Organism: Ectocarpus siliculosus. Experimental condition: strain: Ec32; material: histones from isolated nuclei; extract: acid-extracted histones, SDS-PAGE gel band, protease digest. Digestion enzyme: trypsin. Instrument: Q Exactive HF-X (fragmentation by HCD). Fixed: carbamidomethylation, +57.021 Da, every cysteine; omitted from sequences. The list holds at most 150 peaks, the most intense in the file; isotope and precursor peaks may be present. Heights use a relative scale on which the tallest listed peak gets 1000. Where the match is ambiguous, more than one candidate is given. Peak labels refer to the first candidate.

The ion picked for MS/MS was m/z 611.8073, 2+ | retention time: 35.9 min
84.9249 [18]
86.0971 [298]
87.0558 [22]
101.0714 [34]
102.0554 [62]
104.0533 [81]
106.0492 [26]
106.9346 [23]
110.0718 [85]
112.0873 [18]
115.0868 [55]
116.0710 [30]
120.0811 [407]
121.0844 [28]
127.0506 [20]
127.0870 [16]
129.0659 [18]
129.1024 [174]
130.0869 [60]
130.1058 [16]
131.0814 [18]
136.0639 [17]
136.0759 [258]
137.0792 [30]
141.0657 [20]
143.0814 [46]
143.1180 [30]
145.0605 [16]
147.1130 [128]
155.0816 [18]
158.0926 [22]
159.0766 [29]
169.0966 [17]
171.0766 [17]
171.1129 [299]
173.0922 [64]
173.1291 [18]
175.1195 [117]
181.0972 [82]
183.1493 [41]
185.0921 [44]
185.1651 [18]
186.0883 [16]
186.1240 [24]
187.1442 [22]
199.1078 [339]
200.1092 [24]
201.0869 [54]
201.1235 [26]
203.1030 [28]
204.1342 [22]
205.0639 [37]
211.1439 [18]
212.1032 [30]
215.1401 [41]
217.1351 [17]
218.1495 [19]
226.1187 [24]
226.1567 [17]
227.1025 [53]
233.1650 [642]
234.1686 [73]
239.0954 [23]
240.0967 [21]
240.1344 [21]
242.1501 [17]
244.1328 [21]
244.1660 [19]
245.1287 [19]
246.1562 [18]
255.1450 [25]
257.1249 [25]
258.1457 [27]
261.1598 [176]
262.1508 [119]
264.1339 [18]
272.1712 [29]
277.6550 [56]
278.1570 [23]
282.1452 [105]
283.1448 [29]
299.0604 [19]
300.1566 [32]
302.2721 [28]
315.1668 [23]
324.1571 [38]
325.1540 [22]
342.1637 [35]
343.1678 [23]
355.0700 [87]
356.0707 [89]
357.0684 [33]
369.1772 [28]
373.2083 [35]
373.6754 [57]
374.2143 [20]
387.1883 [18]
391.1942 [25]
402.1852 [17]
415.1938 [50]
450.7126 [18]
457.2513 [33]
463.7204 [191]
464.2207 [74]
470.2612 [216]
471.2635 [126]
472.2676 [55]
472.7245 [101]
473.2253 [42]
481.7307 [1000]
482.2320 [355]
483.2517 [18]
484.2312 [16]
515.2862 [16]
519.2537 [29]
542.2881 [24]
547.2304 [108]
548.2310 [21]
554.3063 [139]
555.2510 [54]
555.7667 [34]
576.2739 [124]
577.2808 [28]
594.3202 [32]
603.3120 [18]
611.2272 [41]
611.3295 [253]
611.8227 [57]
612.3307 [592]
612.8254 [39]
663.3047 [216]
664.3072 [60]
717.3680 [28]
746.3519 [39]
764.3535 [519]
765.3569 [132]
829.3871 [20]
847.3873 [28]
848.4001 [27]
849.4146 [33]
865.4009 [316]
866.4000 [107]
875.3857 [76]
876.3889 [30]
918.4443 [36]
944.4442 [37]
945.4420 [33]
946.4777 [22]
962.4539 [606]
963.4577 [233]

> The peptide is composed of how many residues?
11 amino acid residues.

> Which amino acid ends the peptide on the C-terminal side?
Arginine, written R.

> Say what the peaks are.
- y_1 +R, 175.1195
- y_2 +S, 262.1508
- y_3 +E, 391.1942
- y_4 +Q, 519.2537
- y_5 +G, 576.2739
- y_6 +S, 663.3047
- y_7 +T, 764.3535
- y_8 +T, 865.4009
- y_9 +P, 962.4539
- y_9++, 481.7307
- b_2 +LF, 261.1598
- y_1-NH3, 158.0926
- y_7-H2O++, 373.6754
- y_8-H2O, 847.3873
- y_9-H2O++, 472.7245
- b_9-NH3, 944.4442
- a_2, 233.1650
- int(SG-H2O), 127.0506
- int(SG), 145.0605
- int(PT-CO), 171.1129
- int(PT-H2O), 181.0972
- int(TT-H2O), 185.0921
- int(GQ), 186.0883
- int(PT), 199.1078
- int(TT), 203.1030
- int(FP-CO), 217.1351
- int(FP), 245.1287
- int(PTT-H2O), 282.1452
- int(PTT), 300.1566
- int(PTTS), 387.1883
- L/I immonium, 86.0971
- Q immonium, 101.0714
- E immonium, 102.0554
- R-NH3 immonium, 112.0873
- F immonium, 120.0811
- F immonium isotope, 121.0844
- int(PT) isotope, 200.1092
- a_2 isotope, 234.1686
- y_9-H2O++ isotope, 473.2253
- y_9++ isotope, 482.2320
- y_5 isotope, 577.2808
- y_6 isotope, 664.3072
- y_7 isotope, 765.3569
- y_8 isotope, 866.4000
- b_9-NH3 isotope, 945.4420
- y_9 isotope, 963.4577

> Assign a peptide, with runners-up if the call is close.
LFPTTSGQESR
Conf.: 0.99

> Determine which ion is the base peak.
The peak at m/z 481.7307 belongs to y_9++, i.e. the last 9 residues (PTTSGQESR), charge 2+.

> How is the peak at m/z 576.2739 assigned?
It is y_5 at m/z 576.2739: the last 5 residues (GQESR), charge 1+.

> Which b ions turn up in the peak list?
b2.